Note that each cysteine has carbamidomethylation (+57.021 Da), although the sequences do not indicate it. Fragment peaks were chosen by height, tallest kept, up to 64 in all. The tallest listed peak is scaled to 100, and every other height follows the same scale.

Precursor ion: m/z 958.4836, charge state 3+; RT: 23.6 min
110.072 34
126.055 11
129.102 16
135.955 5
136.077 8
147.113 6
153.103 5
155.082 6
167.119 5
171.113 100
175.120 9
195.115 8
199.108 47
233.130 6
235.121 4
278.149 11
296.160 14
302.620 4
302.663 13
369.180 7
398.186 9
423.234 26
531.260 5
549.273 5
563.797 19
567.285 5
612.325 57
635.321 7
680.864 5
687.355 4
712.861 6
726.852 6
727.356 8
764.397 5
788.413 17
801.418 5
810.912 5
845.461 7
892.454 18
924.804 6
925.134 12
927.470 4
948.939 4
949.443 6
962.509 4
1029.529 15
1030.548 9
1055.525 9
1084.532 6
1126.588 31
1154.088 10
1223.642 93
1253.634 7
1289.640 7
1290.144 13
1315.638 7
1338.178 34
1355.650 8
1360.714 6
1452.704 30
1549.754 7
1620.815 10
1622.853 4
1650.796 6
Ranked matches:
* TPPPSSPGQLYQPYHPPPSPLPDTFR	confident, 99%
Modifications: none
Formula: C134H193N33O38
Error: +3.7 ppm
Share of listed intensity explained: 75%
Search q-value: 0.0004
Organism: Brachypodium distachyon
Precursor neutral mass: 2872.429 Da
Residues the ladder does not order: P4-S6, P7-L10, Y11-Q12, P13-Y14, P18-S19, P20-L21, P22-D23, T24-F25
Matched peaks:
m/z 110.07: Imm-H
m/z 136.08: Imm-Y
m/z 155.08: int(PG)
m/z 167.12: int(PP-CO)
m/z 171.11: a2+
m/z 175.12: y1+
m/z 195.12: int(PP)
m/z 199.11: b2+
m/z 235.12: int(HP)
m/z 278.15: b3-H2O+
m/z 296.16: b3+
m/z 369.18: int(PPSS)
m/z 398.19: int(PYH)
m/z 423.23: y3+
m/z 549.27: b6-H2O+
m/z 563.80: y10++
m/z 567.29: b6+
m/z 612.33: y11++
m/z 635.32: y5+
m/z 680.86: y12++
m/z 810.91: y14++
m/z 845.46: y7+
m/z 892.45: y24+++
m/z 924.80: y25+++
m/z 925.13: y25+++ M+1
m/z 962.51: b10+
m/z 1029.53: y9+
m/z 1126.59: y10+
m/z 1154.09: y20++
m/z 1223.64: y11+
m/z 1253.63: b12+
m/z 1289.64: y23++
m/z 1290.14: y23++ M+1
m/z 1338.18: y24++
m/z 1360.71: y12+
m/z 1620.82: y14+
m/z 1650.80: b15+

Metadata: Taxon: Brachypodium distachyon. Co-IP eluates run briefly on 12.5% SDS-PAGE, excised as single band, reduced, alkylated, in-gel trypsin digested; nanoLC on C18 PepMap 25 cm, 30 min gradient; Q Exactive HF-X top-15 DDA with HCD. Conditions of this sample: material: leaf; health: healthy; extract: co-immunoprecipitation eluate, in-gel trypsin digest. Proteolysis was carried out with trypsin. MS/MS fragmentation: HCD.